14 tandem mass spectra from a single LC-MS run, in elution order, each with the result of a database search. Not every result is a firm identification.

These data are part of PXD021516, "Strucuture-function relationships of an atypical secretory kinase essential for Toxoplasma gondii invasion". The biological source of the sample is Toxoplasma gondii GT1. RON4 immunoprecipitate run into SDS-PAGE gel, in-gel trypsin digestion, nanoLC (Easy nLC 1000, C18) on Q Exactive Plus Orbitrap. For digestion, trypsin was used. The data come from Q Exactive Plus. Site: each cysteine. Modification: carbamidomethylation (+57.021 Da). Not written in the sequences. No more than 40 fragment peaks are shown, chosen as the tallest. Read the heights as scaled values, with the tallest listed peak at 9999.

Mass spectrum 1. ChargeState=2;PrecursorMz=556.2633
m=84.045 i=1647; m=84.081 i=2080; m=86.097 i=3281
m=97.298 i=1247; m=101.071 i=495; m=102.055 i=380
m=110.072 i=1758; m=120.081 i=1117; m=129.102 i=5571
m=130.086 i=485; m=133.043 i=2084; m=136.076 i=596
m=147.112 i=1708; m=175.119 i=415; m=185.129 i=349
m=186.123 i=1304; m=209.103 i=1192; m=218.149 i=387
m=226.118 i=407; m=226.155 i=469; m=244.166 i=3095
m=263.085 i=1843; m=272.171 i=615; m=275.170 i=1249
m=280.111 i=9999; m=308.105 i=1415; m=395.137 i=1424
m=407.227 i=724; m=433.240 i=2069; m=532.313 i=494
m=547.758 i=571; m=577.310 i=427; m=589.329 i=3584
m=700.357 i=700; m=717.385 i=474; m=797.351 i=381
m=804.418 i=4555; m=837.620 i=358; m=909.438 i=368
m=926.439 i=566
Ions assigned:
84.045,imm Q-NH3
84.081,imm K-NH3
101.071,imm Q
120.081,imm F
129.102,y1-H2O+
130.086,y1-NH3+
133.043,a1+
147.112,y1+
218.149,y2+
275.170,y3+
280.111,a2+
308.105,b2+
395.137,b3+
433.240,y5+
589.329,y7+
700.357,y8-NH3+
717.385,y8+
804.418,y9+
What it could be: {"CFSQGVGTGAK": "firm"}

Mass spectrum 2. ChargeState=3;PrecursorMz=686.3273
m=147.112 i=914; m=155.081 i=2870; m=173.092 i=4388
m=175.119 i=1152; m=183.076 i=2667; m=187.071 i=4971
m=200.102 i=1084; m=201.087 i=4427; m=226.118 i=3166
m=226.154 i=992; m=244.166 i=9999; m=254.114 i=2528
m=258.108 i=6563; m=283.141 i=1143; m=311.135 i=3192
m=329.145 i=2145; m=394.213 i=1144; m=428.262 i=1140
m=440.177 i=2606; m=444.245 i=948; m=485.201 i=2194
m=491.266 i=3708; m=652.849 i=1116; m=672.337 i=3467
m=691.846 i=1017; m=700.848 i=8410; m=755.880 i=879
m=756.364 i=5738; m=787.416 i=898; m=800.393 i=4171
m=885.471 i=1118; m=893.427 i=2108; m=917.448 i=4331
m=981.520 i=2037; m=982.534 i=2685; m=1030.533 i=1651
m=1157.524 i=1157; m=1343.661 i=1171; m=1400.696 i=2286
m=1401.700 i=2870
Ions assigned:
147.112,y1+
155.081,int. GP
173.092,a2+
183.076,b2-H2O+
187.071,int. GE
200.102,int. AQ
201.087,b2+
226.154,y2-H2O+
244.166,y2+
254.114,b3-H2O+
258.108,int. AGE
283.141,int. QGP
311.135,b4-H2O+
329.145,b4+
440.177,b5-H2O+
444.245,y4+
672.337,y12++
691.846,y13-H2O++
700.848,y13++
755.880,y14-H2O++
756.364,y14-NH3++
800.393,y15++
893.427,y17++
917.448,y8+
1030.533,y9+
1343.661,y12+
1400.696,y13+
1401.700,y13+ 13C
What it could be: {"EAAGEAQGPSELSEEKAEPK": "firm"}

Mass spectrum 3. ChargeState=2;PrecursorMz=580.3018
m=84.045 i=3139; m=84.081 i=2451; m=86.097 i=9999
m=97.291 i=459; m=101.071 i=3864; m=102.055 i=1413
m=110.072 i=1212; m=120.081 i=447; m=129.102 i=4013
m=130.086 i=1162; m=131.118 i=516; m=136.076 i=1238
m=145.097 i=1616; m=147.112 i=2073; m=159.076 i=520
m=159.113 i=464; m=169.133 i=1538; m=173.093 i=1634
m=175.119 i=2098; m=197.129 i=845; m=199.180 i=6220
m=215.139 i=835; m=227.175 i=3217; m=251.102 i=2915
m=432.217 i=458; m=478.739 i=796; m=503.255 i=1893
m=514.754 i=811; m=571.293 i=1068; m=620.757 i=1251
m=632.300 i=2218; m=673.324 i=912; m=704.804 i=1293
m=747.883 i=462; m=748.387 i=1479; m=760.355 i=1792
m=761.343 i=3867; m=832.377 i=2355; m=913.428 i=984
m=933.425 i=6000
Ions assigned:
84.045,imm E-H2O
86.097,imm L/I
101.071,imm Q
102.055,imm E
145.097,int. TA-CO
173.093,int. TA
175.119,y1+
197.129,int. LT-H2O
199.180,a2+
215.139,int. LT
227.175,b2+
432.217,y3+
503.255,y4+
514.754,y9-H2O++
571.293,prec-H2O++
632.300,y5+
761.343,y6+
832.377,y7+
933.425,y8+
What it could be: {"LLTAEEAQER": "firm"}

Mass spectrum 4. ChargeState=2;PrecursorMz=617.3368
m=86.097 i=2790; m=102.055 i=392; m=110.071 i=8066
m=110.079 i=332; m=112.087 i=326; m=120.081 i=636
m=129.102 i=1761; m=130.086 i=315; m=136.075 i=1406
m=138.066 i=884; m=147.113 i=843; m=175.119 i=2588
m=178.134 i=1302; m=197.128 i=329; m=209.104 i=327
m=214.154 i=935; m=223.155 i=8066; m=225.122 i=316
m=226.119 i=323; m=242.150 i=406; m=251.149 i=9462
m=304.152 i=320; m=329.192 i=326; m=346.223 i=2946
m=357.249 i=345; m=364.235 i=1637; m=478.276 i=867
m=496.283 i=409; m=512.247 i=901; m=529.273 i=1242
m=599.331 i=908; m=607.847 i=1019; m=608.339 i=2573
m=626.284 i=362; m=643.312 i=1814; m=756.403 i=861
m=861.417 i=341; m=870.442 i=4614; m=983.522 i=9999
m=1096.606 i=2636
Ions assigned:
86.097,imm L/I
102.055,imm E
110.071,imm H
112.087,imm R-NH3
175.119,y1+
223.155,a2+
226.119,int. PQ
251.149,b2+
346.223,b3-H2O+
364.235,b3+
478.276,b4+
512.247,y4-NH3+
529.273,y4+
608.339,prec-H2O++
626.284,y5-NH3+
643.312,y5+
756.403,y6+
870.442,y7+
983.522,y8+
1096.606,y9+
What it could be: {"HLININPQER": "firm"}

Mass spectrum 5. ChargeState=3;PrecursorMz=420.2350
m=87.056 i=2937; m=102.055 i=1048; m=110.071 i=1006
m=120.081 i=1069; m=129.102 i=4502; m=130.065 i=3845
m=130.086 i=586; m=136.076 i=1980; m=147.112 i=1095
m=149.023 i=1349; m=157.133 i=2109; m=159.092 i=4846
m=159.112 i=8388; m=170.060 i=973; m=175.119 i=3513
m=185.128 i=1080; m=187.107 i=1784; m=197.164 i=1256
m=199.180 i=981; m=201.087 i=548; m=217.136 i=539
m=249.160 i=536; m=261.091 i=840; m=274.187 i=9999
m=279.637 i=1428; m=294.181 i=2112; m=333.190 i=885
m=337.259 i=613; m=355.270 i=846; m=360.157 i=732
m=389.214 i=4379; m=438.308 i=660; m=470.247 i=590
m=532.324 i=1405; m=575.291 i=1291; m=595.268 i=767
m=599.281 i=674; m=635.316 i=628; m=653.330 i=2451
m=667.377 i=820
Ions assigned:
87.056,imm N
159.092,imm W
175.119,y1+
274.187,y2+
279.637,y4-NH3++
337.259,b3-H2O+
355.270,b3+
389.214,y3+
438.308,b4-H2O+
575.291,y4+
667.377,b6-NH3+
What it could be: {"KLLTNNWDVR": "firm"}

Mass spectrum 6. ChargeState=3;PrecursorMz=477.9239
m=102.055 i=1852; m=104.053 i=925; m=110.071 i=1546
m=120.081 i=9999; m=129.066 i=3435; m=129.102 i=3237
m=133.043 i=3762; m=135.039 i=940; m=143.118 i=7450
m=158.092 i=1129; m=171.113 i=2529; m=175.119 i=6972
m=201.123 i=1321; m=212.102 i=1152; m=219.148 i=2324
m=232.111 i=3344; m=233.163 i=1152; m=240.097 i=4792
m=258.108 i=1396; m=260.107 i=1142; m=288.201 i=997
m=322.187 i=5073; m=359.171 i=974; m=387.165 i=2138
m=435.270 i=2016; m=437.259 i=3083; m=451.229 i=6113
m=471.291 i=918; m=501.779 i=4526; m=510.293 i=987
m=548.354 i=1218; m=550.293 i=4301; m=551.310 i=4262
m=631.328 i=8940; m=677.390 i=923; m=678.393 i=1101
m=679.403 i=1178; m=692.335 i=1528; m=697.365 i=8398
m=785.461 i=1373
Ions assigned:
102.055,imm E
104.053,imm M
133.043,imm C(cam)
143.118,a2+
158.092,y1-NH3+
171.113,b2+
175.119,y1+
240.097,int. EAG-H2O
258.108,int. EAG
260.107,int. AGM
437.259,y8++
501.779,y9++
551.310,y10++
631.328,y11++
What it could be: {"AVCVEAGMVALRR": "good"}

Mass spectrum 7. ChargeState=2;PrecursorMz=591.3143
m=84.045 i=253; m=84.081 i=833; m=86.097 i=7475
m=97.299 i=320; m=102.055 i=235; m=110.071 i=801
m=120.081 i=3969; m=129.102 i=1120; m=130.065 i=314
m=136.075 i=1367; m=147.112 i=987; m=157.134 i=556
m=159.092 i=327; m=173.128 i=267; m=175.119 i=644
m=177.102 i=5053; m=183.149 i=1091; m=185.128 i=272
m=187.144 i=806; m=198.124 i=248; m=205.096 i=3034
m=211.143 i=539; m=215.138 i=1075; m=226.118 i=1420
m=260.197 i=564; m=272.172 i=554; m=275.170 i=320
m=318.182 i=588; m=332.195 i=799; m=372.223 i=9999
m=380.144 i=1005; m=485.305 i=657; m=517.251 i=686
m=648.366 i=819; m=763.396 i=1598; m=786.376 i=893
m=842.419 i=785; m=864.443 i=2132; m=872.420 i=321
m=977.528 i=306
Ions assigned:
84.081,imm K-NH3
86.097,imm L/I
120.081,imm F
129.102,y1-H2O+
136.075,imm Y
147.112,y1+
177.102,a2+
183.149,int. IP-CO
187.144,int. LT-CO
205.096,b2+
211.143,int. IP
215.138,int. LT
226.118,int. PGA
275.170,y3+
318.182,b3+
372.223,y4+
380.144,int. TDY
485.305,y5+
648.366,y6+
763.396,y7+
864.443,y8+
977.528,y9+
What it could be: {"GFLTDYIPGAK": "firm"}

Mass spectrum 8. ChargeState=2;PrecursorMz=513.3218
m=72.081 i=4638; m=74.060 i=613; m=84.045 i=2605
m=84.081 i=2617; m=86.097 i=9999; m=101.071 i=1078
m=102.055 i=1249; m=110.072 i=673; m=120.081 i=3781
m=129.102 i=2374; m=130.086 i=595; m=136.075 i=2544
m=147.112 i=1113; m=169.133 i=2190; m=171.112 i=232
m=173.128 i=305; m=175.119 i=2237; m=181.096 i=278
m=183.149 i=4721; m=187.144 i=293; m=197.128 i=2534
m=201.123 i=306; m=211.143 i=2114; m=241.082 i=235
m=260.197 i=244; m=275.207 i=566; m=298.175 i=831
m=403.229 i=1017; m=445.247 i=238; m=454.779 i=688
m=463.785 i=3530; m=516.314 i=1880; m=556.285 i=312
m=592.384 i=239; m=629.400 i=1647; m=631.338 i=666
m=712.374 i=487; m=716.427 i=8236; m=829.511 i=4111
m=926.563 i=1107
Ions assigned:
72.081,imm V
86.097,imm L/I
169.133,a2+
173.128,int. LS-CO
175.119,y1+
183.149,int. PL-CO
197.128,b2+
201.123,int. LS
211.143,int. PL
298.175,int. PLS
403.229,y3+
454.779,y8-H2O++
463.785,y8++
516.314,y4+
629.400,y5+
716.427,y6+
829.511,y7+
926.563,y8+
What it could be: {"VPLSLLLDR": "firm"}

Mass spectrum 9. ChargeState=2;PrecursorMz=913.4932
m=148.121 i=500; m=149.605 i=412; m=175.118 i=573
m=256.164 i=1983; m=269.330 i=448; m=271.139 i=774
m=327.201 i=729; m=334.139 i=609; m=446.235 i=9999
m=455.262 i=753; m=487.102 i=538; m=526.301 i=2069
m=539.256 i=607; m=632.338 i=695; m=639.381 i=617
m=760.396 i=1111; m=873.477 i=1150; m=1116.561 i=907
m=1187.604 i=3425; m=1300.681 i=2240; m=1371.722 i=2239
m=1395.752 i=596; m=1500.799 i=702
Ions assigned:
175.118,y1+
256.164,b3+
271.139,int. AQA
327.201,b4+
446.235,y4+
455.262,b5+
526.301,b6+
632.338,y6+
639.381,b7+
760.396,y7+
873.477,y8+
1116.561,y10+
1187.604,y11+
1300.681,y12+
1371.722,y13+
What it could be: {"AAIAQAIANELQSVPSSR": "firm"}

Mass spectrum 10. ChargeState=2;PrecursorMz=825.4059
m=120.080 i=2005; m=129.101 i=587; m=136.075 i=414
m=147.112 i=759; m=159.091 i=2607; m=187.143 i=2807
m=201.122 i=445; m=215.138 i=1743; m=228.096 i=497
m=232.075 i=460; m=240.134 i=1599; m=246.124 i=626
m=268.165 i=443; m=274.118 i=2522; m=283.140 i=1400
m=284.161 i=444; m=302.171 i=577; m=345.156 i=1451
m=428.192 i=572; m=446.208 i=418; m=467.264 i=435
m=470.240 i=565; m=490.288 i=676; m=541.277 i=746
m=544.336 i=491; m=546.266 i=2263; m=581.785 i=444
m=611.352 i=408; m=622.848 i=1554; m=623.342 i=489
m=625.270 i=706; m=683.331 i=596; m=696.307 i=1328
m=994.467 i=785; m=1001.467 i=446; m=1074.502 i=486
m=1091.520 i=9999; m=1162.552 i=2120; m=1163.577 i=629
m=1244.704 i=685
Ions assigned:
129.101,y1-H2O+
147.112,y1+
159.091,imm W
187.143,a2+
201.122,int. LS
215.138,b2+
246.124,int. SW-CO
274.118,int. SW
283.140,int. PGQ
284.161,b3-H2O+
302.171,b3+
345.156,int. SWA
467.264,int. PGQLA
470.240,b4-H2O+
541.277,b5-H2O+
546.266,y10++
581.785,y11++
625.270,y5+
696.307,y6+
994.467,y9+
1074.502,y10-NH3+
1091.520,y10+
1162.552,y11+
What it could be: {"TLSWAPGQLATDMMK": "firm"}

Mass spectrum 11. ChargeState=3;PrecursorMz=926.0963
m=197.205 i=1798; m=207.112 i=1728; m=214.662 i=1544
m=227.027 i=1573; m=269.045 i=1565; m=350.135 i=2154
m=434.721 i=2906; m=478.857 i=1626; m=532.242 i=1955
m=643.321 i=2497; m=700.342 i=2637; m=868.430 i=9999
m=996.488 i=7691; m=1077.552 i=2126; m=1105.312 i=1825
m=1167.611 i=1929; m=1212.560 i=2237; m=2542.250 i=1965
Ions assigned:
207.112,a2+
350.135,b3+
434.721,y8++
532.242,b5-H2O+
643.321,y5+
700.342,y6+
868.430,y8+
996.488,y10+
1212.560,y12+
What it could be: {"SFDSIVDALQQSADSSEAGPAGFSSFR": "tentative"}

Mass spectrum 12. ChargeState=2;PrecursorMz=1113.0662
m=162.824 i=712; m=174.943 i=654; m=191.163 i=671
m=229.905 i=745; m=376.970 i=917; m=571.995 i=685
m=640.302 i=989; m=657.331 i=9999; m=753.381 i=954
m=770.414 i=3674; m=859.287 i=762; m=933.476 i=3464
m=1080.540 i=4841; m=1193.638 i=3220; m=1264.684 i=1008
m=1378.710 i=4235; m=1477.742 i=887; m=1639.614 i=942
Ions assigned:
640.302,y5-NH3+
657.331,y5+
753.381,y6-NH3+
770.414,y6+
933.476,y7+
1080.540,y8+
1193.638,y9+
1378.710,y11+
What it could be: {"LFSLGDDVNALFYLPEQQR": "good"}

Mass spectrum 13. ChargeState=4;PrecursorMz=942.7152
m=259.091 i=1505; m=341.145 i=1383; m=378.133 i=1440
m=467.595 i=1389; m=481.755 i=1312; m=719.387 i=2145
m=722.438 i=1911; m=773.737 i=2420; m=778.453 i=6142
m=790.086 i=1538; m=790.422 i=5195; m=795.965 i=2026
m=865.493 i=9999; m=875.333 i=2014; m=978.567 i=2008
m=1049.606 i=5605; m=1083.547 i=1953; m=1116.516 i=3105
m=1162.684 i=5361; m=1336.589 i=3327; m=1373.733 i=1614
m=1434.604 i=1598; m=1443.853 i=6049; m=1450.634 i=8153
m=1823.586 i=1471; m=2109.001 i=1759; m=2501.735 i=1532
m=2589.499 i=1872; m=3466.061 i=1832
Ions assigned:
259.091,int. EE
341.145,int. NPE
722.438,y14++
778.453,y7+
795.965,y15++
865.493,y8+
978.567,y9+
1049.606,y10+
1116.516,b10+
1162.684,y11+
1336.589,b12+
1443.853,y14+
1450.634,b13+
What it could be: {"FTIGHAWTSDYGNPENEEEFPAILAISPLHNIGK": "good"}

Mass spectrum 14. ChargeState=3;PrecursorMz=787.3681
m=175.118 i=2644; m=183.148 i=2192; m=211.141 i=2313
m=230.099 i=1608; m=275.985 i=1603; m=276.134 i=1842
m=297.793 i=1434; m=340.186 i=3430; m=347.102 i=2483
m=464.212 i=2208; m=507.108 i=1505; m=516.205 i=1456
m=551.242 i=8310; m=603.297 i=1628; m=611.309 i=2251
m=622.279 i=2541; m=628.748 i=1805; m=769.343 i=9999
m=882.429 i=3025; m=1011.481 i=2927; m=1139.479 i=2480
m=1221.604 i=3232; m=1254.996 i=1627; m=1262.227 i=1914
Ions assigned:
175.118,y1+
276.134,int. FQ
340.186,int. ELP
347.102,b3+
464.212,y4+
551.242,y5+
611.309,y11++
622.279,y6+
769.343,y7+
882.429,y8+
1011.481,y9+
1139.479,b9+
1221.604,y11+
What it could be: {"DACFQFQELPLELFASSSDR": "good"}